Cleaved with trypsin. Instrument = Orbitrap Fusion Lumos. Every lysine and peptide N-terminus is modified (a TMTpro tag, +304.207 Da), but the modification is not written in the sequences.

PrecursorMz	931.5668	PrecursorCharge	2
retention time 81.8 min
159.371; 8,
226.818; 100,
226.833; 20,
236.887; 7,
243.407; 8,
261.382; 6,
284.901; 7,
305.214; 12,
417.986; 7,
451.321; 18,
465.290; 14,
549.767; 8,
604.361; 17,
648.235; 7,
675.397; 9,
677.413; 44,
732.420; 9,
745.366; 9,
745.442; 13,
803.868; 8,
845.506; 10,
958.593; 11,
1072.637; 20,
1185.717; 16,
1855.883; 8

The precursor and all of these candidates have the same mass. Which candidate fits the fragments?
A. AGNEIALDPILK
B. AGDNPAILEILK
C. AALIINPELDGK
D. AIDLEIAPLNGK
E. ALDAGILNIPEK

E, that is, ALDAGILNIPEK. b and y ions matched: 1 for A, 1 for B, 1 for C, 2 for D and 9 for E.

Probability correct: 99%
Fragment annotation: 677.413 y_3, 1072.637 b_8, 451.321 y_1, 604.361 b_3, 1185.717 b_9, 305.214 intact tag, 958.593 b_7, 845.506 b_6, 732.420 b_5, 675.397 b_4